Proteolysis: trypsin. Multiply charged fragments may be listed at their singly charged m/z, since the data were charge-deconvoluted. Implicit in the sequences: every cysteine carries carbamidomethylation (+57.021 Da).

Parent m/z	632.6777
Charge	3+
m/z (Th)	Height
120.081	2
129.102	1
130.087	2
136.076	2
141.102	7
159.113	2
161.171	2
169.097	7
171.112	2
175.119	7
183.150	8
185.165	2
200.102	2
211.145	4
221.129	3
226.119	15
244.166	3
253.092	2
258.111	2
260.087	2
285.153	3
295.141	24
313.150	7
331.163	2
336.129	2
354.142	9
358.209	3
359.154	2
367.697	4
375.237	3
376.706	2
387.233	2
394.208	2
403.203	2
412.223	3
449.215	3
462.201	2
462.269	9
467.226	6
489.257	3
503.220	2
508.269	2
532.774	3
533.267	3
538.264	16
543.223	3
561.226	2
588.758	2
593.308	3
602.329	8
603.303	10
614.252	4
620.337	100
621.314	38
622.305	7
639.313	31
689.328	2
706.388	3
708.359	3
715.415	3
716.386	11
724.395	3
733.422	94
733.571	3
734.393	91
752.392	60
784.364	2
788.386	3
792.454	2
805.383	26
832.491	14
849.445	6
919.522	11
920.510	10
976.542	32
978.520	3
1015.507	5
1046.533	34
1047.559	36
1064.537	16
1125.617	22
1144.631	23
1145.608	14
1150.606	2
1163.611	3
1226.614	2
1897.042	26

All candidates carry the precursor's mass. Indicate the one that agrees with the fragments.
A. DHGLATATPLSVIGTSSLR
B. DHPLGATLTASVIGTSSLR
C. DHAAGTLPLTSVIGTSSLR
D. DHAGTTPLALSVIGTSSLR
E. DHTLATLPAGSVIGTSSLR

E
How many b and y ions match? 12 for A, 12 for B, 12 for C, 12 for D and 22 for E.

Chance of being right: 0.99
Peak annotations: internal PA-CO (141.102), internal PA (169.097), internal IG (171.112), y1 (175.119), internal LP-CO (183.150), internal LP (211.145), internal PAG (226.119), b2 (253.092), internal PAGS (313.150), b3-H2O (336.129), b3 (354.142), y3-NH3 (358.209), b7-H2O++ (367.697), y3 (375.237), b7++ (376.706), internal PAGSV (412.223), b4-H2O (449.215), y4 (462.269), b4 (467.226), b10++ (489.257), b11++ (532.774), b5 (538.264), y6-H2O (602.329), y6-NH3 (603.303), y6 (620.337), b6 (639.313), y15++ (715.415), y7-NH3 (716.386), y7 (733.422), b7-H2O (734.393), b7 (752.392), y8 (832.491), b8 (849.445), y9 (919.522), y10 (976.542), b11-H2O (1046.533), b11 (1064.537), y12 (1144.631), b12-H2O (1145.608), b12 (1163.611)